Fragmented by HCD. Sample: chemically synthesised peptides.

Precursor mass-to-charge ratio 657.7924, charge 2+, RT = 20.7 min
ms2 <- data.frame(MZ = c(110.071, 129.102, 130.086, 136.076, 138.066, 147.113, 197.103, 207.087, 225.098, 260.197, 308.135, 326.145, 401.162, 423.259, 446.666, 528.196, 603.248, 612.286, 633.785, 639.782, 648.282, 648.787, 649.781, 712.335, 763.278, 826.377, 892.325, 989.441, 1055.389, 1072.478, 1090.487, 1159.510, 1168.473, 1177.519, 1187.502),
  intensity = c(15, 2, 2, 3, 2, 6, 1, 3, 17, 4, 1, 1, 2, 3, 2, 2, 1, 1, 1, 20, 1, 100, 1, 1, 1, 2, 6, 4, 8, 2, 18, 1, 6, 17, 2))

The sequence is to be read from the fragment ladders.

For precursor m/z 657.7924 and charge 2+: neutral mass 1313.570 Da.

y fragments, read from the C-terminus, starting with one water and one proton (19.018):
y1 147.113: +128.095 = K
y2 260.197: +113.084 = L/I
y3 423.259: +163.062 = Y
y5 712.335: +289.076 = possibly C(+57.02) + E (order not shown)
y6 826.377: +114.042 = N
y7 989.441: +163.064 = Y
y8 1090.487: +101.046 = T
y9 1177.519: +87.032 = S
Difference between MH+ and the last y ion: 137.06 = H

Take a proton (1.007) as the start and read the b series from the N-terminus:
b2 225.098: +224.091 = possibly H + S (order not shown)
b3 326.145: +101.047 = T
b5 603.248: +277.103 = possibly N + Y (order not shown)
b6 763.278: +160.030 = C(+57.02)
b7 892.325: +129.047 = E
b8 1055.389: +163.064 = Y
b9 1168.473: +113.084 = L/I
Subtract the last b ion from the whole peptide (MH+, less water): 128.09 = K

The peptide assignment is HSTYNC[Carbamidomethyl]EYIK, for which the calculated mass is 1313.571 Da. Telling L from I takes more than these masses.

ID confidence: 99%
Assigned peaks: 110.07: imm. H, 129.10: y1-H2O, 130.09: y1-NH3, 136.08: imm. Y, 147.11: y1, 197.10: a2, 207.09: b2-H2O, 225.10: b2, 260.20: y2, 308.14: b3-H2O, 326.15: b3, 423.26: y3, 446.67: b7^2, 528.20: b8^2, 603.25: b5, 648.79: precursor-H2O^2, 712.34: y5, 763.28: b6, 826.38: y6, 892.33: b7, 989.44: y7, 1055.39: b8, 1072.48: y8-H2O, 1090.49: y8, 1159.51: y9-H2O, 1168.47: b9, 1177.52: y9